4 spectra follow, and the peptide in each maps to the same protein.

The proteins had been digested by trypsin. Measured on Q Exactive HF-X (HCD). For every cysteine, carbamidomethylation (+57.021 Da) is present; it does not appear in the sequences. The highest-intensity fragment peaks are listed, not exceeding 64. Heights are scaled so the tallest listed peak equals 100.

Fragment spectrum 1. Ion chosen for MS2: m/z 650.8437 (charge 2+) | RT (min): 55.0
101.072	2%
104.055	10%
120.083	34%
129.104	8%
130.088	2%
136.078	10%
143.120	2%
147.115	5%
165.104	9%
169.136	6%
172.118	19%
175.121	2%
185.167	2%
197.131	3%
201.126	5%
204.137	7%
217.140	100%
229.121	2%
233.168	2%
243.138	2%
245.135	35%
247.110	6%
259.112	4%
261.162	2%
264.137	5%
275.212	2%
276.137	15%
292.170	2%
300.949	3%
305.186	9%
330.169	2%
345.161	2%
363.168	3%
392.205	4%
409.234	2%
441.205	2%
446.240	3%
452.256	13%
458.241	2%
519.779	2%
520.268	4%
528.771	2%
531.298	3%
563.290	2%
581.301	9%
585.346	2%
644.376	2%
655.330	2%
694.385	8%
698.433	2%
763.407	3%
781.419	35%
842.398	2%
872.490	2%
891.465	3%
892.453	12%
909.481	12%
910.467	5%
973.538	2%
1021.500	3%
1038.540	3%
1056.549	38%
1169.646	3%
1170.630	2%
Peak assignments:
- a2, 217.140
- y9, 1056.549
- b2, 245.135
- y7, 781.419
- F immonium, 120.083
- internal FQ, 276.137
- y4, 452.256
- y8, 909.481
- y8-NH3, 892.453
- M immonium, 104.055
- y5, 581.301
- y3, 305.186
- y6, 694.385
- y1-H2O, 129.104
- y2, 204.137
- internal SL, 201.126
- y1, 147.115
- b4, 520.268
- b3, 392.205
- y10, 1169.646
- y8-H2O, 891.465
- y8-H2O(2+), 446.240
- y7-H2O, 763.407
- internal FQS, 363.168
- y9-H2O, 1038.540
- internal LE, 243.138
- Q immonium, 101.072
- internal IF-CO, 233.168
- y5-H2O, 563.290
- internal SLE, 330.169
- internal IF, 261.162
- internal FQS-H2O, 345.161
- y1-NH3, 130.088
- y9-H2O(2+), 519.779
Likeliest peptide: MIFQSLEFTGK
ID confidence: high

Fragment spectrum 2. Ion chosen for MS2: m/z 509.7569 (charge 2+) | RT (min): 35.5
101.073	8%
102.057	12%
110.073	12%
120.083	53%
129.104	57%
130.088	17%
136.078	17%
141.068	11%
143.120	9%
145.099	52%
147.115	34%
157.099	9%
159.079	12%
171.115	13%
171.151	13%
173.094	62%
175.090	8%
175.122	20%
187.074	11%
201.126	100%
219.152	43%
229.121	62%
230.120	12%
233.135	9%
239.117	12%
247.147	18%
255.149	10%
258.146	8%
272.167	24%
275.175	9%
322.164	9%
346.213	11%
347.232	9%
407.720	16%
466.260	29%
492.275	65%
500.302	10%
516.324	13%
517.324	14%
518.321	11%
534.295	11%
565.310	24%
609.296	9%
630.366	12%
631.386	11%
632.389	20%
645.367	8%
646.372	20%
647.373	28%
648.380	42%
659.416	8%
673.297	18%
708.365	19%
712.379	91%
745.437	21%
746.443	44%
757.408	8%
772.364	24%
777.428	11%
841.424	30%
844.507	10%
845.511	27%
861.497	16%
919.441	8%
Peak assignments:
- y1-H2O, 129.104
- F immonium, 120.083
- a2, 219.152
- y1, 147.115
- y6, 772.364
- y6-CH4SO, 708.365
- b2, 247.147
- y5, 673.297
- y1-NH3, 130.088
- Y immonium, 136.078
- E immonium, 102.057
- b3, 346.213
- y5-CH4SO, 609.296
- y7, 919.441
- y2-H2O, 258.146
Likeliest peptide: VFVSM(ox)YEK
ID confidence: fairly high

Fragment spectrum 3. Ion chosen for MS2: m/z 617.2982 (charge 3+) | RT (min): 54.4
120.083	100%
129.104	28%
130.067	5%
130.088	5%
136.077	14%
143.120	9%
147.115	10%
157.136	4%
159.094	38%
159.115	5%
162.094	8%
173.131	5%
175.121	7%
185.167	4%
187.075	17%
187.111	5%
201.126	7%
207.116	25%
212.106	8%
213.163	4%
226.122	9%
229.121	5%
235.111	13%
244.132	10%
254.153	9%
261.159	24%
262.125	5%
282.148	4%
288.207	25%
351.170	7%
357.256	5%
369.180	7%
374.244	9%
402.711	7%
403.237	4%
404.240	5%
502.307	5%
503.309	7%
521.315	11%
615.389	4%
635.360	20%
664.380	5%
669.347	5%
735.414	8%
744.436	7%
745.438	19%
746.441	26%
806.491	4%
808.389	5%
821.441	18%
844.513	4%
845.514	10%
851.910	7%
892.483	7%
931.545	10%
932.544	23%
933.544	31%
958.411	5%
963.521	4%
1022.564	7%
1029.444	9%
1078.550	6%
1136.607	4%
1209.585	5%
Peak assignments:
- F immonium, 120.083
- W immonium, 159.094
- y1-H2O, 129.104
- a2, 207.116
- y2, 261.159
- y5, 635.360
- y6, 821.441
- internal DA, 187.075
- Y immonium, 136.077
- b2, 235.111
- y4, 521.315
- y1, 147.115
- y2-NH3, 244.132
- y3, 374.244
- b9, 1029.444
- y6-NH3(2+), 402.711
- y7, 892.483
- y14(2+), 851.910
- y9, 1078.550
- b8, 958.411
- y13(2+), 808.389
- y10, 1209.585
- y1-NH3, 130.088
- y11(2+), 669.347
- internal NF, 262.125
- y8, 963.521
Likeliest peptide: FSYDKMDAAWNFINK
ID confidence: high

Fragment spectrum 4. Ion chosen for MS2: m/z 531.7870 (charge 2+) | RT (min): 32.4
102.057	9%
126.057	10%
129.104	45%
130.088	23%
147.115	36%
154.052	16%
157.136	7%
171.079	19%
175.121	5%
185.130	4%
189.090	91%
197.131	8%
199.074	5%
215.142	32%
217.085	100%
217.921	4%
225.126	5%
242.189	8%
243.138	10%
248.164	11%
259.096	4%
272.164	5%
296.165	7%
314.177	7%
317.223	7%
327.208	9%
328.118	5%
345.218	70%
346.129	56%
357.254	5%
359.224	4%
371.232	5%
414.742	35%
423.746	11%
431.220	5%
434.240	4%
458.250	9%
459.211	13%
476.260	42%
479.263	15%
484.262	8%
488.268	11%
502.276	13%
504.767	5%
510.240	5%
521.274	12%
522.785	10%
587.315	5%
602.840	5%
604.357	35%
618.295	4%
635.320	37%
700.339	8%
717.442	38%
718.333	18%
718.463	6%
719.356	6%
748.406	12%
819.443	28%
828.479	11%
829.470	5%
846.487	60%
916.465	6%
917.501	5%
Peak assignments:
- b2, 217.085
- a2, 189.090
- y3, 345.218
- y7, 846.487
- b3, 346.129
- y1-H2O, 129.104
- y4, 476.260
- y6, 717.442
- y1, 147.115
- y7-H2O(2+), 414.742
- y5, 604.357
- internal EL-CO, 215.142
- y1-NH3, 130.088
- y8-H2O(2+), 479.263
- internal ELKM, 502.276
- b4, 459.211
- y8(2+), 488.268
- y7(2+), 423.746
- y2, 248.164
- y7-H2O, 828.479
- p-H2O(2+), 522.785
- internal EL, 243.138
- y4-H2O, 458.250
- E immonium, 102.057
- y3-H2O, 327.208
- b6-H2O, 700.339
- internal LK, 242.189
- b8, 916.465
- internal EL-H2O, 225.126
- b3-H2O, 328.118
- internal ELK, 371.232
- b5, 587.315
- b2-H2O, 199.074
- a4, 431.220
- internal EE, 259.096
- y6(2+), 359.224
Likeliest peptide: SEELKMPTK
ID confidence: high

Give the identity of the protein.
Valine--tRNA ligase (valS, A0AAW9KDL0, Carnobacterium maltaromaticum).

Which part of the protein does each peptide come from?
SEELKMPTK (2-10), VFVSMYEK (161-168), MIFQSLEFTGK (495-505), FSYDKMDAAWNFINK (563-577).

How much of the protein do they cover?
5% of the sequence (43 out of 881 residues).